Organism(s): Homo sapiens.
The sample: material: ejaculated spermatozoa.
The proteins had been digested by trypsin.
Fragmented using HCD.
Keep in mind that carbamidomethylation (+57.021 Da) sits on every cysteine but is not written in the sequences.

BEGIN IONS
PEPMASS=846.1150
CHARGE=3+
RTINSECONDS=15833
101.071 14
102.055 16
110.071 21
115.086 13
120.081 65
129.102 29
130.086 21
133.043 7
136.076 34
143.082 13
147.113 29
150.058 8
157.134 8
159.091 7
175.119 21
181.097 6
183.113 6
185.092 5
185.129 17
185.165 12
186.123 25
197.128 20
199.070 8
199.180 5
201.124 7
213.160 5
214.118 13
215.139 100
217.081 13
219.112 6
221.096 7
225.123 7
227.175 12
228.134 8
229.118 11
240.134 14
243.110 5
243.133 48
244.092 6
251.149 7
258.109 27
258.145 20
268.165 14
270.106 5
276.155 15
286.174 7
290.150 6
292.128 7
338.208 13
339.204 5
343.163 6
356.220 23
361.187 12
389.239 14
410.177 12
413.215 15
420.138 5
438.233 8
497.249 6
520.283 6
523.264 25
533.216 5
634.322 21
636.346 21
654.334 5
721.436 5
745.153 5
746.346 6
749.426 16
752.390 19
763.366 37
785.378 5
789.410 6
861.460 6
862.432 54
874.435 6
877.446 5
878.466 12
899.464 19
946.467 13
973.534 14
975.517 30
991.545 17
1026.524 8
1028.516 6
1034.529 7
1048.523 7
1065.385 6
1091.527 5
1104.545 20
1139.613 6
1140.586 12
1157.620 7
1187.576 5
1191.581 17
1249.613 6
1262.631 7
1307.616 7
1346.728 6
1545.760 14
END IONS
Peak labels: 147.11 = y1 | 276.16 = y2 | 389.24 = y3 | 520.28 = y4 | 634.32 = y5 | 763.37 = y6 | 862.43 = y7 | 975.52 = y8 | 1104.55 = y9 | 1191.58 = y10 | 1262.63 = y11 | 1545.76 = y14 | 1034.53 = y19++ | 243.13 = b2 | 356.22 = b3 | 878.47 = b8 | 991.55 = b9 | 129.10 = y1-H2O | 130.09 = y1-NH3 | 258.15 = y2-H2O | 746.35 = y6-NH3 | 225.12 = b2-H2O | 338.21 = b3-H2O | 973.53 = b9-H2O | 1157.62 = b11-H2O | 102.06 = a1 | 215.14 = a2 | 183.11 = int LS-H2O | 185.09 = int PS | 185.17 = int IV-CO | 199.07 = int SE-H2O | 199.18 = int IL-CO | 201.12 = int LS | 213.16 = int IV | 217.08 = int SE | 227.18 = int IL | 229.12 = int VE | 244.09 = int EN | 251.15 = int HI | 343.16 = int VEN | 410.18 = int SNAH | 110.07 = H immonium
Peptide: EILLSNAHIPSVASEIVENMLEK (very high, 99%)
Elemental formula: C111H186N28O37S
Mass error: -0.9 ppm
Share of listed intensity explained: 53%
Cleavages seen: 16 of 22
Stretches of unproven order: E1-I2, S5-H8, P10-V12